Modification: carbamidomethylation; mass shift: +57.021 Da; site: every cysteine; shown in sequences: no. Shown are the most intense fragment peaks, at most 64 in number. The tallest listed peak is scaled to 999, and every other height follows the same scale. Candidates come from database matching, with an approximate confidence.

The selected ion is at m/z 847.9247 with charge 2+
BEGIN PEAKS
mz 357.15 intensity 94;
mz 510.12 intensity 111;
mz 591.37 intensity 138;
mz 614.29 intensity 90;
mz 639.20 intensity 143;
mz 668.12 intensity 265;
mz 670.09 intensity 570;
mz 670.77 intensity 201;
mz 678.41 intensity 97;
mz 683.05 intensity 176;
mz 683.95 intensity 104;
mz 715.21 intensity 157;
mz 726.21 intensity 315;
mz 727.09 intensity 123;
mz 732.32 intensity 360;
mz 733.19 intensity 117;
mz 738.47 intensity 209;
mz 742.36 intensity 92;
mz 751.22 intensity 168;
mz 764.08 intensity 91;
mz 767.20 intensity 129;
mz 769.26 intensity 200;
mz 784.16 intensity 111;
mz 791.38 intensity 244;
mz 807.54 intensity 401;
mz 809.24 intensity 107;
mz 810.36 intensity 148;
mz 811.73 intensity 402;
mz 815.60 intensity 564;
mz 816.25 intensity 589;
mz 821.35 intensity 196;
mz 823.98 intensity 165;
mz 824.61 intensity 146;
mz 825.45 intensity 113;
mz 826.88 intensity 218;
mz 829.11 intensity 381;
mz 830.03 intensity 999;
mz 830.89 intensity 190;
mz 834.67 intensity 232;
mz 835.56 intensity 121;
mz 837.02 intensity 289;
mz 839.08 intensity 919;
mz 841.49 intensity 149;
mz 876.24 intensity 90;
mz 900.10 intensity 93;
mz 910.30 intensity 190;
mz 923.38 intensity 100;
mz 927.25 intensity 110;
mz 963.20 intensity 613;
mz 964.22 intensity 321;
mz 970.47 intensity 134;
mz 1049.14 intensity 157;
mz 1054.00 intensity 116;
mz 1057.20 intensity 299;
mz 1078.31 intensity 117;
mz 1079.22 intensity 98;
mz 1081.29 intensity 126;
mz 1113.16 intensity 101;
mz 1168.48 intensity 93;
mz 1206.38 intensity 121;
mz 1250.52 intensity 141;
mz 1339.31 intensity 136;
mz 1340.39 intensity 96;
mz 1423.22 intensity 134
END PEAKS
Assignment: IM[+15.9949]VEKDPVQTSFER
Match probability: 0.99
Formula: C73H119N19O25S
Explained intensity: 30%
Precursor neutral mass: 1693.835 Da
Ion assignments:
ion	m/z
y5	639.20
y6	767.20
y8	963.20
y9	1078.31
y10	1206.38
y11^2	668.12
y13^2	791.38
b6	732.32
b7	829.11
b6-NH3	715.21
b8-H2O	910.30
prec-H2O^2	839.08
b6+i	733.19
y8+i	964.22
y9+i	1079.22

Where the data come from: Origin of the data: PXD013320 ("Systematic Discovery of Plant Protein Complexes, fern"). Biological source: Ceratopteris richardii. Experimental condition: run type: fraction series; material: frond extract; extract: native extract, size exclusion chromatography. The protease here was trypsin. Instrument used: Orbitrap Fusion. MS2 resolution: low (0.5 m/z tolerance).